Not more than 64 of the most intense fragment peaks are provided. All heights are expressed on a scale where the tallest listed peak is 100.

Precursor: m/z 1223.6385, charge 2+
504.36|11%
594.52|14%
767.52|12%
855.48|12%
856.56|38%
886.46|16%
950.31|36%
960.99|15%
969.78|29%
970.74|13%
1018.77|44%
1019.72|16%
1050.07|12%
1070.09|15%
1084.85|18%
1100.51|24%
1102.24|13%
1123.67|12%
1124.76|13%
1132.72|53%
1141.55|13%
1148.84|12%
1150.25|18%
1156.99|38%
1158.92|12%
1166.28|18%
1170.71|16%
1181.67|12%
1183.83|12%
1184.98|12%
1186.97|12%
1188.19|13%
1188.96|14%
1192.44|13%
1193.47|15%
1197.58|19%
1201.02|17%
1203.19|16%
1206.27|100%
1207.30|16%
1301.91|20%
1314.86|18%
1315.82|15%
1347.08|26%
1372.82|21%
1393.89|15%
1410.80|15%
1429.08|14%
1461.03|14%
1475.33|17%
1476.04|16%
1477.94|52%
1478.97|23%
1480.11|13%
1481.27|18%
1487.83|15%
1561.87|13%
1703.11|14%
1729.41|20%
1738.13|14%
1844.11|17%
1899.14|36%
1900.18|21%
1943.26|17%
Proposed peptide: (+57.02)-VVNENTAAIMLTNPNTLGIFEK
Assignment confidence: 35%
Next best: another sequence or form, probability 65%
What each peak is:
504.36|11% "?"
594.52|14% "?"
767.52|12% "b7-H2O"
855.48|12% "?"
856.56|38% "b8"
886.46|16% "?"
950.31|36% "?"
960.99|15% "?"
969.78|29% "b9"
970.74|13% "b9+i"
1018.77|44% "y9"
1019.72|16% "y9+i"
1050.07|12% "?"
1070.09|15% "?"
1084.85|18% "?"
1100.51|24% "?"
1102.24|13% "?"
1123.67|12% "?"
1124.76|13% "?"
1132.72|53% "y10"
1141.55|13% "?"
1148.84|12% "?"
1150.25|18% "?"
1156.99|38% "?"
1158.92|12% "?"
1166.28|18% "?"
1170.71|16% "?"
1181.67|12% "?"
1183.83|12% "?"
1184.98|12% "?"
1186.97|12% "?"
1188.19|13% "?"
1188.96|14% "?"
1192.44|13% "?"
1193.47|15% "?"
1197.58|19% "?"
1201.02|17% "?"
1203.19|16% "?"
1206.27|100% "?"
1207.30|16% "?"
1301.91|20% "?"
1314.86|18% "b12"
1315.82|15% "b12+i"
1347.08|26% "?"
1372.82|21% "?"
1393.89|15% "?"
1410.80|15% "b13-H2O"
1429.08|14% "?"
1461.03|14% "?"
1475.33|17% "?"
1476.04|16% "?"
1477.94|52% "y13"
1478.97|23% "y13+i"
1480.11|13% "?"
1481.27|18% "?"
1487.83|15% "?"
1561.87|13% "?"
1703.11|14% "?"
1729.41|20% "?"
1738.13|14% "?"
1844.11|17% "?"
1899.14|36% "?"
1900.18|21% "?"
1943.26|17% "?"

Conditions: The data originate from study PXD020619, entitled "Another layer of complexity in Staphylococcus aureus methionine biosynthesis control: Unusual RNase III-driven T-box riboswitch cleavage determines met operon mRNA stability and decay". Derived from Staphylococcus aureus subsp. aureus str. Newman. Recorded for this sample: strain: Newman; material: cells; medium: chemically defined medium without methionine; treatment: methionine addition after methionine deprivation; dose: 10 mM methionine; time: 60 min after methionine addition; method: Orbitrap Elite, label-free. Digestion protease: trypsin. These are CID spectra. Low-resolution MS/MS; allow 0.5 m/z on fragment masses.